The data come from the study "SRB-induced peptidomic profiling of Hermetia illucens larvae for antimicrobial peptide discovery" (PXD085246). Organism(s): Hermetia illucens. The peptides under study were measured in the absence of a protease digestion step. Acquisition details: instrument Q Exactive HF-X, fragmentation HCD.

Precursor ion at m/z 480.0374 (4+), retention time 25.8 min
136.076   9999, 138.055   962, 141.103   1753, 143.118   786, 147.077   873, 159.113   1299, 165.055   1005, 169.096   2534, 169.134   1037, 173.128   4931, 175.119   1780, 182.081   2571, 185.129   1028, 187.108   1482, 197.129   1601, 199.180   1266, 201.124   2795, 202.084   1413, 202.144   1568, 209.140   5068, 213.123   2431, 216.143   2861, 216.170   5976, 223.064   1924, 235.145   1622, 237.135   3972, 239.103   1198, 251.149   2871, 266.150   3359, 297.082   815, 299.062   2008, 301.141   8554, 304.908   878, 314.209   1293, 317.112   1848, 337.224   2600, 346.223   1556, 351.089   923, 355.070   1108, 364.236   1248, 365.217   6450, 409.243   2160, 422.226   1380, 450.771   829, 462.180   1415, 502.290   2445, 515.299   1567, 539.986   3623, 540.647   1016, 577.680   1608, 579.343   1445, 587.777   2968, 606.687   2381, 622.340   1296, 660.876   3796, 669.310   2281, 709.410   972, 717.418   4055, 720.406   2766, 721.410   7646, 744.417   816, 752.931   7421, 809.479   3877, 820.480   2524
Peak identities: y4 at 515.299; y7^2 +KKE at 450.771; y9^2 +KE at 579.343; y10^2 +Y at 660.876; y11^2 +L at 717.418; y12^2 +A at 752.931; y12^3 at 502.290; y13^2 +L at 809.479; y13^3 at 539.986; y14^3 +L at 577.680; y15^3 +S at 606.687; b2 +VS at 187.108; y12-17^2 at 744.417; b2-18 at 169.096; a2 at 159.113; internal SLL at 314.209; imm. Y at 136.076
Leading candidate: VSLLALYKEKKERPRS
Est. probability: 99%
PTMs: none
Formula: C86H149N25O24
Theoretical neutral mass: 1916.1207 Da
Precursor mass error: -0.1 ppm
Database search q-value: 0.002
Protein match: Small ribosomal subunit protein uS12 (HERILL_LOCUS11111, A0A7R8UWN8)
Residues the ladder does not order: K8-E9, K10-E12, R13-S16